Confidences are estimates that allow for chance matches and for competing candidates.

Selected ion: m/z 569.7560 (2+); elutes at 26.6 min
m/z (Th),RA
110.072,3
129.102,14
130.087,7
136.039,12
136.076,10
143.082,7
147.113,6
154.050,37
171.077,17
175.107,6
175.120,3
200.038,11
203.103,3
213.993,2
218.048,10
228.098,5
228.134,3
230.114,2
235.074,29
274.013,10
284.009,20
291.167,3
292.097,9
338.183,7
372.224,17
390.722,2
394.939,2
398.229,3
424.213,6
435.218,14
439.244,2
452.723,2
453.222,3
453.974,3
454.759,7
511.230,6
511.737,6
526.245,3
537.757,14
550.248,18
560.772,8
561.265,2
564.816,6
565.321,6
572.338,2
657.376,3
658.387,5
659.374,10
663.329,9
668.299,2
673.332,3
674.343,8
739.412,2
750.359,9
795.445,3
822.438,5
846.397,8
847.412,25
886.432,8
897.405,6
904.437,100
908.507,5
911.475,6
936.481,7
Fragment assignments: y1 +K (147.113); y3 +SG (291.167); y5 +GS (435.218); y6 +D (550.248); y7 +L (663.329); y8 +S (750.359); y9 +P (847.412); y9++ (424.213); y10 +G (904.437); y10++ (452.723); y11++ +M[+15.9949] (526.245); b2 +SM[+15.9949] (235.074); b3 +G (292.097); y1-H2O (129.102); y1-NH3 (130.087); y10-H2O (886.432); b2-CH4SO (171.077); b3-CH4SO (228.098); parent-CH4SO++ (537.757)
Assignment: SM[+15.9949]GPSLDGSSGK (confident)
Formula: C44H75N13O20S
Monoisotopic mass: 1137.4972 Da
Precursor mass error: +0.2 ppm
Matched intensity: 50%
Protein: Cyclic AMP-dependent transcription factor ATF-6 beta (ATF6B, Q99941)
Stretches of unproven order: G8-S9, S10-G11

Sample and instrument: Source organism: Homo sapiens. Fragment ions were generated by HCD.